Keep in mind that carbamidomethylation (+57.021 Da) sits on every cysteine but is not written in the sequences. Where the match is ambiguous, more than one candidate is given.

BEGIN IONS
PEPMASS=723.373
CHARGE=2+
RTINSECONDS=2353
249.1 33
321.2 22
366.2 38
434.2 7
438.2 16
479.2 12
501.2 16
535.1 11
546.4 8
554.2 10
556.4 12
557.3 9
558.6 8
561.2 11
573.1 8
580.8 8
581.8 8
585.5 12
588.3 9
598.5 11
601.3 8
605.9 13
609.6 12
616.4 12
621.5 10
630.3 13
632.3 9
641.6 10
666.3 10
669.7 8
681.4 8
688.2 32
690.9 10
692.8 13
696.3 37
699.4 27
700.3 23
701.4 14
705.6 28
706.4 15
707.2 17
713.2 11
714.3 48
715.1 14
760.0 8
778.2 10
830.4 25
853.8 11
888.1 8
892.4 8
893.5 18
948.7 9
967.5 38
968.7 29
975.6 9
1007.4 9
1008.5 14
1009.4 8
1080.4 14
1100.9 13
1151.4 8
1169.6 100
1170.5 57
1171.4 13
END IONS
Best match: DIHIHMPEGATPK
Estimated confidence: low, 50%
Could also be: DLHIHMPEGATPK (low, 50%)
The I/L forms fit the peaks equally well.
Neutral mass: 1444.731 Da
Fragment matches for the leading candidate: prec-H2O 2+ at 714.3, b3 at 366.2, y9 at 967.5, y9 13C at 968.7, y7 at 699.4, y8 at 830.4, b4 at 479.2, b5 at 616.4, a5 at 588.3, y7-H2O at 681.4

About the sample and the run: Experimental condition: organism: Azotobacter chroococcum; strain: NCIMB 8003; material: cells. Digest: trypsin. How were the spectra acquired? On Orbitrap Fusion, using CID. Fragment masses are of low resolution, good to about 0.5 m/z.